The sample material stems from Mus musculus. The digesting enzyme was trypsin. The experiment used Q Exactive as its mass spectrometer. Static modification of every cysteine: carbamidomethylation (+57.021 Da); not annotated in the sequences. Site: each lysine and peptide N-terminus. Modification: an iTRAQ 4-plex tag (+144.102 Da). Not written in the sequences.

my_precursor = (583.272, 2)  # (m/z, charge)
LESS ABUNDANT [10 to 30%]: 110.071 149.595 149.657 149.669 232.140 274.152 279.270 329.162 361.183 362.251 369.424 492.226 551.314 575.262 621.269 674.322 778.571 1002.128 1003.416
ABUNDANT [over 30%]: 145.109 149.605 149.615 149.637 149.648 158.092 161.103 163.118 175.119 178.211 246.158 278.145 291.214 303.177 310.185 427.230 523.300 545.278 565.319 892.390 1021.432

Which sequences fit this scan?
ESMEQNAGR (prob. 99%)

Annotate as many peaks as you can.
145.11 = intact tag, 158.09 = y1-NH3+, 175.12 = y1+, 232.14 = y2+, 246.16 = a1+, 274.15 = b1+, 303.18 = y3+, 361.18 = b2+, 492.23 = b3+, 545.28 = y5+, 621.27 = b4+, 674.32 = y6+, 892.39 = y8+

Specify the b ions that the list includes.
b1, b2, b3 and b4.

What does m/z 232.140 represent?
Peak at m/z 232.140, assigned y2+: the last 2 residues (GR), charge 1+.

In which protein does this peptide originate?
Adenylate kinase 7 (Ak7, Q9D2H2), residues 337 to 345.